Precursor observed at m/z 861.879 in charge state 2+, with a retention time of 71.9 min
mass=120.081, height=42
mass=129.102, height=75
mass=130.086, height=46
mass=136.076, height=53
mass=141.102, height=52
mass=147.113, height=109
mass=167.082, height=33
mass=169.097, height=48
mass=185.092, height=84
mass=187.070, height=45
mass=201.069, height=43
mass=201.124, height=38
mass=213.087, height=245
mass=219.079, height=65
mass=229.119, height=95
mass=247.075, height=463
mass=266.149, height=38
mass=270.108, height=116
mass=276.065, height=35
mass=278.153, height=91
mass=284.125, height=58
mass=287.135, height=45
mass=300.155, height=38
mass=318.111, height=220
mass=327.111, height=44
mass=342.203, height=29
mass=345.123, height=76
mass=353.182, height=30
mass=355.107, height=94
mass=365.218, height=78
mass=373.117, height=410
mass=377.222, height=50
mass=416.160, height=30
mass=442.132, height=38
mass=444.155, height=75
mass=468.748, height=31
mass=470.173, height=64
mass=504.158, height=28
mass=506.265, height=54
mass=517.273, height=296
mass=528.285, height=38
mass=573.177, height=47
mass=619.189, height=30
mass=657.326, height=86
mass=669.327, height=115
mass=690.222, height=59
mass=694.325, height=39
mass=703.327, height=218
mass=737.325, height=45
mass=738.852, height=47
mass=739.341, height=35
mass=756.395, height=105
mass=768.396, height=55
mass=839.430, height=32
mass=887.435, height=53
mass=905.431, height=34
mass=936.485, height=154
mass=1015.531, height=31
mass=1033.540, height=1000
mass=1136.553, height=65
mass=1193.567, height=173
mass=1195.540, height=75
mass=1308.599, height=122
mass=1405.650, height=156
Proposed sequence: MDAPDGCPPAVYEVMK
Match probability: 99%
Theoretical neutral mass: 1721.7463 Da
Bond coverage: 14 of 15
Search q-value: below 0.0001
From protein: Tyrosine-protein kinase CSK (CSK, P41240)
Labelled peaks: 1033.540 y9; 247.075 b2; 373.117 int(PDGC); 517.273 y9^2; 213.087 int(PD); 318.111 b3; 703.327 y13^2; 1193.567 y11; 1405.650 y13; 936.485 y8; 1308.599 y12; 270.108 int(PDG); 669.327 y5; 147.113 y1; 229.119 int(EV); 278.153 y2; 657.326 int(PPAVYE); 185.092 int(PD-CO); 365.218 int(PPAV); 129.102 y1-H2O; 219.079 a2; 1136.553 y10; 470.173 int(PDGCP); 690.222 b7; 284.125 int(DAP); 768.396 y6; 506.265 y4; 136.076 immonium Y; 141.102 int(AP-CO); 377.222 y3; 169.097 int(AP); 738.852 y14^2; 130.086 y1-NH3; 187.070 int(DA); 201.069 int(CP); 694.325 y13-H2O^2; 201.124 int(EV-CO); 266.149 int(PPA); 528.285 int(PPAVY); 276.065 int(DGC); 839.430 y7; 468.748 y8^2; 1015.531 y9-H2O

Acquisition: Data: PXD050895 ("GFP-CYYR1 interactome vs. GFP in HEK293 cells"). The origin of the sample is Homo sapiens. Conditions of this sample: strain: HEK293; material: cell lysate; extract: GFP-Trap affinity pull-down. Protease for the digest: trypsin. Data were collected with HCD fragmentation on Q Exactive HF-X.